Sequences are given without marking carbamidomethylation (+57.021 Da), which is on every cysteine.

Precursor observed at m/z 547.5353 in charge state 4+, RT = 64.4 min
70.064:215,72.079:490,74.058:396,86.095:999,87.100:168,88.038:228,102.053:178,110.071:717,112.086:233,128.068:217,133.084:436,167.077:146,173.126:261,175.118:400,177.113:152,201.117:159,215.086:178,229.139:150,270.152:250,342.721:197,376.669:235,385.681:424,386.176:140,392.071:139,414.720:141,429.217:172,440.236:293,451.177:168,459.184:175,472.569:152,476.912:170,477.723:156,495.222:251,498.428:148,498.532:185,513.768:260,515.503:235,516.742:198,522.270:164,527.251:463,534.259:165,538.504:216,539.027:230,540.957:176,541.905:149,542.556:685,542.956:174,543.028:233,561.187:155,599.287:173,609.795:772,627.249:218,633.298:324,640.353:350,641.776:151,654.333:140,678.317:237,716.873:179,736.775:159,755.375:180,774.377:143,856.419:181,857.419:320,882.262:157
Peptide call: DRDFVHTTVFITDTVQHR
ID confidence: 90%
Lower-ranked matches: none found
Chemical formula: C96H147N29O30; Monoisotopic mass: 2186.0869 Da; Precursor mass error: +11.5 ppm; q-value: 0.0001; From protein: Type I phosphodiesterase/nucleotide pyrophosphatase (HFX_1586, I3R4Y2); Organism: Haloferax mediterranei; Residues the ladder does not order: D1-V5, T7-F10, Q16-H17
Peak identities: 86.095 is immonium L/I, 609.795 is b10²⁺, 110.071 is immonium H, 72.079 is immonium V, 527.251 is b9-H2O²⁺, 385.681 is b6²⁺, 175.118 is y1, 640.353 is y5, 633.298 is b5, 440.236 is y3, 270.152 is y4²⁺, 543.028 is prec-H2O⁴⁺, 112.086 is immonium R-NH3, 88.038 is a1, 856.419 is y7, 755.375 is y6, 87.100 is immonium L/I iso1, 522.270 is y4-NH3, 477.723 is b8-H2O²⁺, 774.377 is b13²⁺

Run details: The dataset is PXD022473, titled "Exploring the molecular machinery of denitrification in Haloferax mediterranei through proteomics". The sample was sourced from Haloferax mediterranei ATCC 33500. Sample conditions: strain: R-4 (ATCC 33500); material: membrane fraction (detergent micelles); genotype: wild type; treatment: anaerobic with 50 mM nitrate (denitrifying); time: 6 days anaerobic incubation; medium: 20% salt water with 0.5% yeast extract; extract: Triton X-100 solubilised membrane proteins; method: reversed-phase peptide LC, positive ESI QTOF, Auto MS/MS. The protease used was trypsin. These are CID spectra.